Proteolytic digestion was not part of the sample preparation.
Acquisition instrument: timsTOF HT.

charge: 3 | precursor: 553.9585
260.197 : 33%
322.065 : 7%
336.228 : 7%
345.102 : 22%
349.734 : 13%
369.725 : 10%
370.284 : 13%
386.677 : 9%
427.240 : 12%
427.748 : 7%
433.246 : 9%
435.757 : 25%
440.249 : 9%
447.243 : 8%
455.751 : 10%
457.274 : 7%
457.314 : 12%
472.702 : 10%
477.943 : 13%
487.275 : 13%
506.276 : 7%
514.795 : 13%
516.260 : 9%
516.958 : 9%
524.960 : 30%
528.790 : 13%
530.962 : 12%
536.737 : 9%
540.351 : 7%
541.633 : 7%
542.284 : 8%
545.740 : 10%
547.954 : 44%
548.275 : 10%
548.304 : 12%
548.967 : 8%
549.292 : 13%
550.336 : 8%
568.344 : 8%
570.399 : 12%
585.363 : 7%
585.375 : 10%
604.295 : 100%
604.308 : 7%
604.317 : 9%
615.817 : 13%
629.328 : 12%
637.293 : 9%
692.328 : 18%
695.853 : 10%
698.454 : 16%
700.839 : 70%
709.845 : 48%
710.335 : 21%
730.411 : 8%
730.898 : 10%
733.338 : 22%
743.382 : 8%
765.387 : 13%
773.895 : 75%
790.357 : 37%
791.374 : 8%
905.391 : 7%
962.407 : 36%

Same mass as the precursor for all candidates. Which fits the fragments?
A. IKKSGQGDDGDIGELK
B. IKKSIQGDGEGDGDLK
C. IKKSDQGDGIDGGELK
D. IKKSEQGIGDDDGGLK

The peptide is IKKSIQGDGEGDGDLK (B). Matching b and y ions: 6 for A, 17 for B, 6 for C and 8 for D.

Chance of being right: 0.99
Peak labels: y2 at 260.197, int GDGD at 345.102, b6++ at 349.734, b7-NH3++ at 369.725, b3 at 370.284, y8-H2O++ at 386.677, b8-NH3++ at 427.240, b8++ at 435.757, b9-NH3++ at 455.751, b4 at 457.314, y10-H2O++ at 472.702, y15+++ at 516.260, b10++ at 528.790, y11-H2O++ at 536.737, y11++ at 545.740, precursor-H2O+++ at 547.954, precursor-NH3+++ at 548.275, b5 at 570.399, y6 at 604.295, b14-NH3++ at 692.328, b6 at 698.454, b14++ at 700.839, y14++ at 709.845, y7 at 733.338, y15-NH3++ at 765.387, y15++ at 773.895, y8 at 790.357, y9 at 905.391, y10 at 962.407